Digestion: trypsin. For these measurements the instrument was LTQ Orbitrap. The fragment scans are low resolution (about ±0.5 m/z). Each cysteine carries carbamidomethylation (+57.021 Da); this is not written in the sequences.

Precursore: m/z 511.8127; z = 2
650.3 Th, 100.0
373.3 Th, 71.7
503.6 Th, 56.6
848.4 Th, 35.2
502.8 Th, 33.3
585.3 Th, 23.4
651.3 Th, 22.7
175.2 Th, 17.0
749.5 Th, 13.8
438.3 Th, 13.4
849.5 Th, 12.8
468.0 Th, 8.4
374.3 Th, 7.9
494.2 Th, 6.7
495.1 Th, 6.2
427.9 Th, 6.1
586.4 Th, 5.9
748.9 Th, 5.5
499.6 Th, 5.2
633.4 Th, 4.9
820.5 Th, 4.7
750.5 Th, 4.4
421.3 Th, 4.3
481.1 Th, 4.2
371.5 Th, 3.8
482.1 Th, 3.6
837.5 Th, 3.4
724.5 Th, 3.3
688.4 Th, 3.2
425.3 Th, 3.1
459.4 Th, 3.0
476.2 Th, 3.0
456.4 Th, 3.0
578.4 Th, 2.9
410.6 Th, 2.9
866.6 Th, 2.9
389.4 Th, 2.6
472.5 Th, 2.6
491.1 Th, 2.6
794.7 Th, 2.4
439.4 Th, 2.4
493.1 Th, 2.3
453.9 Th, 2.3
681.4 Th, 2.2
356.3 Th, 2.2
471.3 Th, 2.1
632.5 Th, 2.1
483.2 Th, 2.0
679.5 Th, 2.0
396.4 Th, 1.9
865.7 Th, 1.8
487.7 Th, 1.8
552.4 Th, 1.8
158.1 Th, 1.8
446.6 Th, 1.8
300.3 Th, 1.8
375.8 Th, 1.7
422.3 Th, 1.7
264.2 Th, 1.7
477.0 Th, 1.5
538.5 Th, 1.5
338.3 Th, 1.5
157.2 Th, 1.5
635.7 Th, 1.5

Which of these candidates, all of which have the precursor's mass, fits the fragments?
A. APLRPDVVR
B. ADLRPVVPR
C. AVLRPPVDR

APLRPDVVR (A).

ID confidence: 99%
Fragment assignments: y1 175.2; y3-17 356.3; y3 373.3; y3 M+1 374.3; b4-17 421.3; b4-17 M+1 422.3; b4 438.3; b4 M+1 439.4; y4-17 471.3; p-18(2+) 502.8; y5 585.3; y5 M+1 586.4; b6-18 632.5; b6-17 633.4; b6 650.3; b6 M+1 651.3; y6-17 724.5; b7 749.5; b7 M+1 750.5; a8 820.5; y7-17 837.5; b8 848.4; b8 M+1 849.5